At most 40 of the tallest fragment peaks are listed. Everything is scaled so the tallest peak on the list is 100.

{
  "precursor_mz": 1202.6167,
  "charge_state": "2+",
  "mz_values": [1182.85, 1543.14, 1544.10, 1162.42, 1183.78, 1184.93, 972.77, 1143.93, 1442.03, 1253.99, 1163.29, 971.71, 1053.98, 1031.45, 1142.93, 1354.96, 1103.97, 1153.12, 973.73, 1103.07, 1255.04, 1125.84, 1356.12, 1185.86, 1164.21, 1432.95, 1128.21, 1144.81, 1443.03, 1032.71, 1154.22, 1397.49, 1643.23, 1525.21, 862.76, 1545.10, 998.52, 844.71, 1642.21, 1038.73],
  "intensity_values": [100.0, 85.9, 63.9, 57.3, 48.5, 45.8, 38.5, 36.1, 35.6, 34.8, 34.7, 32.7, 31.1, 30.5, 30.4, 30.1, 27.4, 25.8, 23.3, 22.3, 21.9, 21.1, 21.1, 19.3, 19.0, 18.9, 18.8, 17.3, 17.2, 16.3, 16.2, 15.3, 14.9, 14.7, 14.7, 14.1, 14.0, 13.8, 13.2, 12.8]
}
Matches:
  VQEFASTVTSTAGSTYTVVSGALK | 90%
Molecular formula: C105H170N26O38
Theoretical neutral mass: 2403.2169 Da
Error: +0.8 ppm
Bonds covered: 8 of 23
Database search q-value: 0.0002
Order taken from the database: V1-T7, T15-K24
Matched peaks:
- b8-H2O, 844.71
- b8, 862.76
- b10-H2O, 1032.71
- y10, 1038.73
- y11, 1125.84
- y12, 1182.85
- y12 13C, 1183.78
- y13, 1253.99
- y13 13C, 1255.04
- y14, 1354.96
- y14 13C, 1356.12
- y15, 1442.03
- y15 13C, 1443.03
- y16, 1543.14
- y16 13C, 1544.10
- y17, 1642.21
- y17 13C, 1643.23

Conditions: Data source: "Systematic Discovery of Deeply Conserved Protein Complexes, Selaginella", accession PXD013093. The sample analysed here came from Selaginella moellendorffii. Conditions of this sample: run type: fraction series; material: green tissue; extract: native protein extract, size exclusion chromatography; fraction: SEC fraction 04. Enzymatic digestion was performed using trypsin. The mass spectrometer was Orbitrap Fusion Lumos. Fragment masses are of low resolution, good to about 0.5 m/z.